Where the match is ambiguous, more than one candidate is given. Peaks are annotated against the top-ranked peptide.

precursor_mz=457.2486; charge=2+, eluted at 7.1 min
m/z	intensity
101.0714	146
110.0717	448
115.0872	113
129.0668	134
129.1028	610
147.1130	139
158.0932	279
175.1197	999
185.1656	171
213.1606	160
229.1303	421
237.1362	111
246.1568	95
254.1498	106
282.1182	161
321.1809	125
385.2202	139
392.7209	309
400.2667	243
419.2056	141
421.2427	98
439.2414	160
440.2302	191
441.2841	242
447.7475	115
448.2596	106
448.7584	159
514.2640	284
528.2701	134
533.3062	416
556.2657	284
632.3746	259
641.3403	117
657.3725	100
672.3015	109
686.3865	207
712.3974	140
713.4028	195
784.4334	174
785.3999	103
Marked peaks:
mz,ion
175.1197,y1
533.3062,y5
632.3746,y6
385.2202,y7^2
282.1182,b3
158.0932,y1-NH3
110.0717,Imm-H
Top candidate: GSHVSATVR (prob. 0.98)
PTMs: none
Formula: C37H64N14O13
Mass error: +5.4 ppm
Intensity explained: 31%
Backbone bonds with an ion: 4 of 8
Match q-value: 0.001
Protein match: Uncharacterized protein (DVU_2717, Q727Y7)
Protein's organism: Nitratidesulfovibrio vulgaris

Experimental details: Species listed for the study: Nitratidesulfovibrio vulgaris str. Hildenborough and Methanococcus maripaludis S2. Recorded for this sample: material: whole cells; medium: CCMA medium, anaerobic, 37 °C; time: stationary phase. The digesting enzyme was trypsin. MS instrument: Orbitrap Exploris 480 | fragmentation: HCD.